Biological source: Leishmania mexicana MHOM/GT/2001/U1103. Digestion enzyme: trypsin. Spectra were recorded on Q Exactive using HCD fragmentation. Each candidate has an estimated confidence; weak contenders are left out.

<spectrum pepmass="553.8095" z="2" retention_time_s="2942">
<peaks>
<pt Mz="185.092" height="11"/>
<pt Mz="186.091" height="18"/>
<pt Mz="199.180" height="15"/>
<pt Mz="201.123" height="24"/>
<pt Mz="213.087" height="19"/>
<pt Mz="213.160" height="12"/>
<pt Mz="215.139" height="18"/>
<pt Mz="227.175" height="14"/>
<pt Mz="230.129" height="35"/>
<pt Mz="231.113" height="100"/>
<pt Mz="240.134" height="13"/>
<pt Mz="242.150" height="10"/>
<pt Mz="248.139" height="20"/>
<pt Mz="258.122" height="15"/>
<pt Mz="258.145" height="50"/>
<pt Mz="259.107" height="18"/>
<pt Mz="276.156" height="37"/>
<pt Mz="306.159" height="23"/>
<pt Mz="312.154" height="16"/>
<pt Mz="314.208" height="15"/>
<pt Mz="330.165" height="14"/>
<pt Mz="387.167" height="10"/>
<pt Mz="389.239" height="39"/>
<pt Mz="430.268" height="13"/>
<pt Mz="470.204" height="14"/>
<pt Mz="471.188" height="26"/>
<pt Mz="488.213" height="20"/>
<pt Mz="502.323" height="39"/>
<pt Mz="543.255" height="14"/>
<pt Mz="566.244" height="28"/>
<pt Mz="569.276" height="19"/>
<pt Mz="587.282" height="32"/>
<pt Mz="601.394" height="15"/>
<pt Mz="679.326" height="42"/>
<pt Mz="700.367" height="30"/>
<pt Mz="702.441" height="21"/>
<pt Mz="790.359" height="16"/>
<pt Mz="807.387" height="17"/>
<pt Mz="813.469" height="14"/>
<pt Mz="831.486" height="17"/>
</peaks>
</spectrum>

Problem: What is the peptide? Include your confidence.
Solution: QFETVLLEK (prob. 0.99)

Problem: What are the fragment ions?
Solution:
- 258.145: y2-18
- 502.323: y4
- 389.239: y3
- 276.156: y2
- 587.282: b5-18
- 700.367: b6-18
- 201.123: internal TV
- 702.441: y6
- 488.213: b4-18
- 248.139: a2
- 259.107: b2-17
- 831.486: y7
- 312.154: internal ETV-18
- 601.394: y5
- 258.122: b2-18
- 314.208: internal TVL
- 199.180: internal LL-28
- 227.175: internal LL
- 813.469: y7-18
- 330.165: internal ETV
- 213.160: internal VL
- 387.167: b3-18

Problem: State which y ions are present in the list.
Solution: y2, y3, y4, y5, y6 and y7.

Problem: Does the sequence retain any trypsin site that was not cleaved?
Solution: None present.

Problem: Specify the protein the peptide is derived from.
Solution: PH domain-containing protein (LMXM_25_2410, E9AXX5), residues 189 to 197.